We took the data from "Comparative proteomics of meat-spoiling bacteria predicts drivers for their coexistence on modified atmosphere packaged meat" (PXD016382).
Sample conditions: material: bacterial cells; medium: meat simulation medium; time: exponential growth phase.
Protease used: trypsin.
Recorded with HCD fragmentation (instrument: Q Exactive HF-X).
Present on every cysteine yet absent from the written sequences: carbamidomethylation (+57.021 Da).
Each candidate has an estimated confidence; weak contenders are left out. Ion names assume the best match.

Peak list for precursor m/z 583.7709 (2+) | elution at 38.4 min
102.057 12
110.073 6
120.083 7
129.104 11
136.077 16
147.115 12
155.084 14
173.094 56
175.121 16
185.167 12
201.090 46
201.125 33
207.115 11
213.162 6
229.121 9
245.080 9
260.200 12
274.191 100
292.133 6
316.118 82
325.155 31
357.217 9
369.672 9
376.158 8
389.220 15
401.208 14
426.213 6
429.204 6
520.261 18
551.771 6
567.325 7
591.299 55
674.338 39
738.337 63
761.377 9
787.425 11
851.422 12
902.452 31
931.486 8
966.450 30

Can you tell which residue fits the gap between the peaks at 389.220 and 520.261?
The residue matching the gap of 131.041 is methionine (M), residue mass 131.040.

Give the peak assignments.
175.12 (y(1)) | 274.19 (y(2)) | 389.22 (y(3)) | 520.26 (y(4)) | 591.30 (y(5)) | 738.34 (y(6)) | 369.67 (y(6)(2+)) | 851.42 (y(7)) | 426.21 (y(7)(2+)) | 966.45 (y(8)) | 201.09 (b(2)) | 316.12 (b(3)) | 429.20 (b(4)) | 674.34 (y(6)-CH4SO) | 787.43 (y(7)-CH4SO) | 902.45 (y(8)-CH4SO) | 173.09 (a(2)) | 401.21 (a(4)) | 551.77 (p-CH4SO(2+)) | 201.13 (int(DI-CO)) | 229.12 (int(DI)) | 245.08 (int(ED)) | 376.16 (int(DIM(ox))) | 102.06 (imm. E)

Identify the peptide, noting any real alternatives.
AEDIM(ox)AMDVR
Confidence in the match: very strong, 99%

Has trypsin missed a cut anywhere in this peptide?
No.